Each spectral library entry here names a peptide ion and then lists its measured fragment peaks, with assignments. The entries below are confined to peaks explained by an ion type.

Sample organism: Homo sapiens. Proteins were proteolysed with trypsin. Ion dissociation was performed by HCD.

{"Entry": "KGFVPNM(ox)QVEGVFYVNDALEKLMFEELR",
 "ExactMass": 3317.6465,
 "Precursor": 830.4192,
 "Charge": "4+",
 "mz_array": [101.071, 120.081, 136.076, 157.134, 175.119, 185.129, 187.072, 212.103, 283.145, 286.141, 288.203, 301.114, 304.166, 311.138, 329.146, 359.140, 395.699, 404.266, 417.245, 432.260, 487.196, 546.287, 643.358, 693.361, 790.392, 804.418, 824.395, 853.943, 854.445, 918.452, 935.475, 937.479, 1009.010, 1065.578, 1194.622, 1203.586, 1307.711, 1378.749],
 "intensity_array": [156, 1000, 602, 557, 223, 700, 111, 191, 314, 120, 285, 161, 133, 220, 105, 177, 181, 184, 104, 815, 208, 128, 232, 276, 112, 119, 407, 198, 338, 258, 147, 400, 154, 356, 298, 100, 155, 128],
 "label": ["immonium Q", "immonium F", "immonium Y", "internal AL-CO", "y1", "internal AL", "internal EG", "internal PN", "internal FY-CO", "internal VEG", "y2", "internal NDA", "internal GFV", "internal FY", "internal VND", "internal PNM(ox)", "b7^2", "a4", "y3", "b4", "internal PNM(ox)Q", "y4", "b6", "y5", "b7", "y13^2", "y6", "y14^2", "y14^2+i", "b8", "y15^2", "y7", "y16^2", "y8", "y9", "b11", "y10", "y11"]}
How sure: confident, 99%

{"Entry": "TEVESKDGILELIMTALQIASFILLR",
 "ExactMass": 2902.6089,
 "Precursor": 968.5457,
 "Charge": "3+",
 "mz_array": [199.180, 203.102, 215.139, 227.175, 231.097, 242.150, 243.133, 288.205, 330.167, 401.290, 414.232, 459.208, 514.371, 601.303, 648.841, 657.843, 661.443, 714.388, 748.471, 779.899, 819.509, 821.924, 856.944, 857.446, 865.952, 932.596, 959.469, 1060.653, 1072.553, 1173.740, 1201.600, 1244.779, 1296.664, 1314.678, 1345.821, 1427.772, 1476.852],
 "intensity_array": [42, 56, 53, 44, 237, 106, 104, 210, 42, 217, 46, 50, 173, 542, 49, 567, 240, 260, 625, 52, 1000, 47, 123, 208, 46, 624, 164, 825, 139, 691, 400, 324, 46, 424, 299, 226, 250],
 "label": ["internal IL-CO", "a2", "internal LE-CO", "internal IL", "b2", "internal LQ", "internal LE", "y2", "b3", "y3", "internal KDGI", "b4", "y4", "b11^2", "b12-H2O^2", "b12^2", "y5", "b13^2", "y6", "b14^2", "y7", "b15-NH3^2", "b16-H2O^2", "b16-NH3^2", "b16^2", "y8", "b9", "y9", "b10", "y10", "b11", "y11", "b12-H2O", "b12", "y12", "b13", "y13"]}
How sure: confident, 99%

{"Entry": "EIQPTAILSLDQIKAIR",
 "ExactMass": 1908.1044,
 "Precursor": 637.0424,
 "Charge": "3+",
 "mz_array": [171.114, 175.119, 181.096, 199.108, 215.139, 225.123, 242.149, 252.133, 270.144, 353.181, 359.239, 383.226, 487.333, 513.645, 522.313, 578.851, 600.423, 635.398, 670.916, 728.474, 769.965, 824.981, 843.507, 956.587, 1043.616, 1156.701],
 "intensity_array": [58, 52, 62, 56, 398, 217, 78, 82, 224, 111, 125, 299, 127, 92, 225, 429, 71, 214, 203, 220, 1000, 73, 265, 119, 396, 339],
 "label": ["internal PT-CO", "y1", "internal PT-H2O", "internal PT", "a2", "b2-H2O", "internal IQ", "internal PTA-H2O", "internal PTA", "b3-H2O", "y3", "internal PTAI", "y4", "y14^3", "y9^2", "y10^2", "y5", "y11^2", "y12^2", "y6", "y14^2", "y15-H2O^2", "y7", "y8", "y9", "y10"]}
How sure: confident, 99%

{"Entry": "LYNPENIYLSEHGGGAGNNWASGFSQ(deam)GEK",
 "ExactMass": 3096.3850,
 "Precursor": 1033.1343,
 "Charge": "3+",
 "mz_array": [136.076, 227.103, 249.159, 277.154, 278.114, 333.176, 341.146, 391.197, 454.232, 549.255, 600.266, 617.295, 714.306, 753.340, 840.380, 844.427, 881.375, 903.077, 911.413, 935.419, 941.088, 989.426, 1045.952, 1097.499, 1118.995, 1127.496, 1184.047, 1232.549, 1241.053, 1305.589, 1325.593, 1345.080, 1345.601, 1354.110, 1382.587, 1403.117, 1411.134, 1624.695, 1761.776],
 "intensity_array": [598, 97, 1000, 718, 236, 113, 169, 303, 81, 133, 33, 43, 33, 94, 244, 44, 37, 145, 208, 36, 96, 145, 167, 102, 74, 364, 97, 79, 167, 87, 35, 32, 118, 881, 76, 118, 212, 74, 43],
 "label": ["immonium Y", "internal PE", "a2", "b2", "internal YN", "y3", "internal NPE", "b3", "internal PENI", "y5", "b5-NH3", "b5", "b6-NH3", "y7", "y8", "b7", "y18^2", "y26^3", "y9", "b18-NH3^2", "y27^3", "y20^2", "y21^2", "y10", "y22-NH3^2", "y22^2", "y23^2", "y24-NH3^2", "y24^2", "y25^2", "y12", "y26-H2O^2", "y26-NH3^2", "y26^2", "y13", "b27-NH3^2", "y27^2", "y17", "y18"]}
How sure: confident, 98%

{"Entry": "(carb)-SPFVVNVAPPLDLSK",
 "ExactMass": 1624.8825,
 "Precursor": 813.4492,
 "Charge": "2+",
 "mz_array": [120.081, 129.103, 147.113, 200.103, 210.087, 214.119, 217.133, 228.098, 234.145, 245.129, 313.187, 344.197, 347.171, 347.229, 375.166, 384.225, 423.224, 443.266, 446.240, 462.256, 474.235, 557.310, 573.304, 656.377, 672.391, 748.430, 751.435, 769.446, 786.415, 840.483, 939.552, 1053.595, 1152.662, 1251.737],
 "intensity_array": [57, 60, 46, 99, 108, 75, 98, 102, 67, 228, 65, 288, 61, 39, 346, 29, 47, 131, 49, 36, 312, 140, 88, 184, 41, 175, 60, 1000, 85, 637, 126, 355, 342, 75],
 "label": ["immonium F", "y1-H2O", "y1", "a2", "b2-H2O", "internal VN", "internal PF-CO", "b2", "y2", "internal PF", "internal VVN", "internal PFV", "a3", "y3", "b3", "internal VNVA", "internal PPLD", "internal PFVV", "a4", "y4", "b4", "internal PFVVN", "b5", "internal PFVVNV", "y6", "y14^2", "y7-H2O", "y7", "b7", "y8", "y9", "y10", "y11", "y12"]}
How sure: confident, 99%

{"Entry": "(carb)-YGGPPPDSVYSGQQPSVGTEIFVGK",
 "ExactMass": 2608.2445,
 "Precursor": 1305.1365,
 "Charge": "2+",
 "mz_array": [101.071, 204.134, 303.202, 321.119, 407.192, 412.221, 418.173, 450.270, 494.224, 497.217, 850.467, 1096.540, 1133.620, 1136.570, 1145.075, 1173.573, 1202.095, 1261.678, 1446.749, 1447.748, 1533.779, 1679.813, 1696.858, 1795.922],
 "intensity_array": [68, 485, 210, 281, 337, 161, 65, 419, 78, 77, 446, 100, 1000, 62, 720, 179, 607, 101, 184, 187, 263, 70, 385, 80],
 "label": ["immonium Q", "y2", "y3", "b3", "internal PPPD", "internal QPSV", "b4", "y4", "internal PPPDS", "b5-H2O", "y8", "y21^2", "y11", "y22-NH3^2", "y22^2", "y23^2", "y24^2", "y12", "y14", "y14+i", "y15", "y16-NH3", "y16", "y17"]}
How sure: confident, 99%